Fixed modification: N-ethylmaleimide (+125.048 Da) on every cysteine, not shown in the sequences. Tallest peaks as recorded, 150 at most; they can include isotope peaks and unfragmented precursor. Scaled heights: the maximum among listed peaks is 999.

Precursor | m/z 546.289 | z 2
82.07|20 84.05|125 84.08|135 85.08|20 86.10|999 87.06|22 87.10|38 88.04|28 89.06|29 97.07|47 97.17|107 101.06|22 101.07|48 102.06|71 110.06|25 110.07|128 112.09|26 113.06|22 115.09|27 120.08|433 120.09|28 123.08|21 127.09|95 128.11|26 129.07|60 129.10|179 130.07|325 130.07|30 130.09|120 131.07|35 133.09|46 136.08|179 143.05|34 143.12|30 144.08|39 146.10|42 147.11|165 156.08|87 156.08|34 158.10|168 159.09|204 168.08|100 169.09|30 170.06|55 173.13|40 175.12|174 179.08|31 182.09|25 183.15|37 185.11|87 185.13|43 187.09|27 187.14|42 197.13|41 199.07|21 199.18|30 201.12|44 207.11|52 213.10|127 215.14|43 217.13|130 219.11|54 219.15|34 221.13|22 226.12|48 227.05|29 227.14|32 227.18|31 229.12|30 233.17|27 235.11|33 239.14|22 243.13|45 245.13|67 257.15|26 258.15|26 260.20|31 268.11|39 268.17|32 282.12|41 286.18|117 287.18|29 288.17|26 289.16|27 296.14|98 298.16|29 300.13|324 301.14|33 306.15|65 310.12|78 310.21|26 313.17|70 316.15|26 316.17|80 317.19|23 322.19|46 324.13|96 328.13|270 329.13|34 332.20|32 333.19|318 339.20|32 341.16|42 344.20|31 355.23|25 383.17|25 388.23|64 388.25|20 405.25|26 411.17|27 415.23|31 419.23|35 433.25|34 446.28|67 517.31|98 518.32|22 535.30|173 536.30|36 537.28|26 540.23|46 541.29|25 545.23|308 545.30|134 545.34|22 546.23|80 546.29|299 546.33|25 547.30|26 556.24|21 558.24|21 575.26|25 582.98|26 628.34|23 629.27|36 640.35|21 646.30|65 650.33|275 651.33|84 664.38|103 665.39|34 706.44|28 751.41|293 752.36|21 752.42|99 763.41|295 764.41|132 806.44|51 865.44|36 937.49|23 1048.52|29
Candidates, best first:
* [+26.0157]-QWSFAIWK [0.70]
What each peak is: 147.11 y1, 333.19 y2, 446.28 y3, 517.31 y4, 664.38 y5, 751.41 y6, 937.49 y7, 341.16 b2, 575.26 b4, 646.30 b5, 129.10 y1-H2O, 130.09 y1-NH3, 316.17 y2-NH3, 324.13 b2-NH3, 411.17 b3-NH3, 558.24 b4-NH3, 629.27 b5-NH3, 127.09 a1, 313.17 a2, 537.28 precursor-H2O++, 546.29 precursor++, 306.15 internal SFA, 332.20 internal FAI, 419.23 internal SFAI, 84.05 Q-NH3 immonium, 84.08 K-NH3 immonium, 86.10 L/I immonium, 101.07 Q immonium, 120.08 F immonium, 159.09 W immonium, 85.08 K-NH3 immonium iso1, 87.10 L/I immonium iso1, 518.32 y4 iso1, 665.39 y5 iso1, 752.42 y6 iso1

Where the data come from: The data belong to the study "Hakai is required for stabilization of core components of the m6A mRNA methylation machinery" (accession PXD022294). The sample comes from Drosophila melanogaster. Experimental condition: strain: S2R+; material: cells; genotype: control knockdown (lacZ dsRNA). Enzyme: trypsin. Spectra were acquired by HCD fragmentation; the instrument was Q Exactive Plus.